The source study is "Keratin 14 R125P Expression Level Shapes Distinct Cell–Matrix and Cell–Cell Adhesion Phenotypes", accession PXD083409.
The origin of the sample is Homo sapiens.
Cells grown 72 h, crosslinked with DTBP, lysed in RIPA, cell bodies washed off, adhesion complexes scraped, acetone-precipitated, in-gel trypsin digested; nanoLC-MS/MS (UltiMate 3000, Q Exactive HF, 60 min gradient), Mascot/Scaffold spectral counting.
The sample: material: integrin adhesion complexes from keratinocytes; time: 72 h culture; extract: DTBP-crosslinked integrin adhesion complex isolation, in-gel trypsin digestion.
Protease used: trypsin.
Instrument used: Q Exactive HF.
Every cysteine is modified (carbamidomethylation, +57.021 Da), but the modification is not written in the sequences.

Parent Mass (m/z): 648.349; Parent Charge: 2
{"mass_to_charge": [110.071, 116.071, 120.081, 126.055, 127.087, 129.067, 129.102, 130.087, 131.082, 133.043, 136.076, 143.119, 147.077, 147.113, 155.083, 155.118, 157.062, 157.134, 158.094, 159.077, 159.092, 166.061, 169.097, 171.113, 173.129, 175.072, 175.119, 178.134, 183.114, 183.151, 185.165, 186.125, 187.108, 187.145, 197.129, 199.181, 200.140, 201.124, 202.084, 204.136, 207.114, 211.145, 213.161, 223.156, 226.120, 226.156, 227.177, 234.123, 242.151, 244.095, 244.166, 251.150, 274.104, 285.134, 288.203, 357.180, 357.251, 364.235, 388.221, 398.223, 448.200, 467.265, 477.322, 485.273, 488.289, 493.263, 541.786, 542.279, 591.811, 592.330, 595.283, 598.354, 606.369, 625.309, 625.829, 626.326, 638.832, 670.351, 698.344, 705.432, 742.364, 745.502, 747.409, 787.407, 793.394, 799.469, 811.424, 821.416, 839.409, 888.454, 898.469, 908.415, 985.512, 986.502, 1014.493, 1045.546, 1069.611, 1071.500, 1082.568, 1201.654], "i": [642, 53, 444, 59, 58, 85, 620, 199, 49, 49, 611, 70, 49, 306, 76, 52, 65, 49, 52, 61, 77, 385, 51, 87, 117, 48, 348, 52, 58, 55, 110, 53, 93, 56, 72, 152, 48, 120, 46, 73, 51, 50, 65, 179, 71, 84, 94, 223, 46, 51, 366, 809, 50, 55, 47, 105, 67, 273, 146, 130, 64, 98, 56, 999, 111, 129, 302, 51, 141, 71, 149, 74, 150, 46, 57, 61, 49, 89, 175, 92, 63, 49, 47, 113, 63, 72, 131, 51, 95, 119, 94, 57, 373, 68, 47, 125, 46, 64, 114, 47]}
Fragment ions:
* 147.113 = y1 +K
* 204.136 = y2 +G
* 388.221 = y4 +PS
* 485.273 = y5 +P
* 598.354 = y6 +L
* 898.469 = y8 +NW
* 1045.546 = y9 +F
* 591.811 = y10 2+ +H
* 251.150 = b2 +IH
* 398.223 = b3 +F
* 698.344 = b5 +NW
* 811.424 = b6 +L
* 129.102 = y1-H2O
* 130.087 = y1-NH3
* 186.125 = y2-H2O
* 187.108 = y2-NH3
* 467.265 = y5-H2O
* 223.156 = a2
* 670.351 = a5
* 448.200 = internal FNW
* 110.071 = H immonium
* 120.081 = F immonium
* 159.092 = W immonium
Candidate peptides:
  IHFNWLPPSGK (99%)
Modified residues: none; Calculated mass: 1294.6822 Da; Bonds covered: 8 of 10; Source protein: Integrin beta-4 (ITGB4, P16144); Position in protein: 1143-1153; Species: Homo sapiens; Order not fixed by the main ion series: N4-W5, P8-S9